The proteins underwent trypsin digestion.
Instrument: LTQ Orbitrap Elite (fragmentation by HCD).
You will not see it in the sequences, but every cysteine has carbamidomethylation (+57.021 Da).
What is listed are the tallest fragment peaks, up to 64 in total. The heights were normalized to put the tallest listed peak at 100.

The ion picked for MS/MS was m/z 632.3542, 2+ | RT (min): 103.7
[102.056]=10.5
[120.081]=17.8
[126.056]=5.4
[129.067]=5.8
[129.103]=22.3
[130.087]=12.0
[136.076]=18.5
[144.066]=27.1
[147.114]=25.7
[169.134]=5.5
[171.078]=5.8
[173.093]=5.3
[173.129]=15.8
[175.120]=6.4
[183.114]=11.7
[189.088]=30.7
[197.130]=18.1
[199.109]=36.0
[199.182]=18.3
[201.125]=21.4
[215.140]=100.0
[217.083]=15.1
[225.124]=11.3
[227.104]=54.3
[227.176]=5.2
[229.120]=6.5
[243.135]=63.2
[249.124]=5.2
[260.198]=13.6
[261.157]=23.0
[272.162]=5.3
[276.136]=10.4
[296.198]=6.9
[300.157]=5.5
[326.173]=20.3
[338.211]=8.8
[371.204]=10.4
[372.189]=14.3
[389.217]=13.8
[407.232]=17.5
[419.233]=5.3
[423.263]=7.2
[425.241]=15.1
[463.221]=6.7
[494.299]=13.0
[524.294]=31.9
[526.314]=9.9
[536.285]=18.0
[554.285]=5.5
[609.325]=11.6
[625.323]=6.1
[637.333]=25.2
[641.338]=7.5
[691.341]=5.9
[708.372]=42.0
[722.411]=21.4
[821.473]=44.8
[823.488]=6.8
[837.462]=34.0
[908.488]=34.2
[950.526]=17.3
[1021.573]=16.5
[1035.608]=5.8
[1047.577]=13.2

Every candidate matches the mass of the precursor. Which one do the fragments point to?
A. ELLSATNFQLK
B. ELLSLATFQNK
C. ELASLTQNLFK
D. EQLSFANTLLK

B
Matching b and y ions: 5 for A, 9 for B, 4 for C and 2 for D.

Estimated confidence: 0.99
Assignments: 102.056 -> a1; 120.081 -> immonium F; 129.103 -> y1-18; 130.087 -> y1-17; 147.114 -> y1; 173.093 -> internal AT; 173.129 -> internal LS-28; 183.114 -> internal LS-18; 199.182 -> internal LL-28; 201.125 -> internal LS; 215.140 -> a2; 225.124 -> b2-18; 227.176 -> internal LL; 243.135 -> b2; 249.124 -> internal TF; 261.157 -> y2; 272.162 -> internal SLA; 276.136 -> internal FQ; 338.211 -> b3-18; 371.204 -> y3-18; 372.189 -> y3-17; 389.217 -> y3; 425.241 -> b4-18; 536.285 -> y4; 637.333 -> y5; 691.341 -> y6-17; 708.372 -> y6; 908.488 -> y8; 1021.573 -> y9
Likely interfering peptide: DTPEVLDAYLK, 2+, precursor 632.33. Ions: 217.083 -> b2; 260.198 -> y2; 423.263 -> y3; 494.299 -> y4; 609.325 -> y5; 722.411 -> y6; 950.526 -> y8; 1047.577 -> y9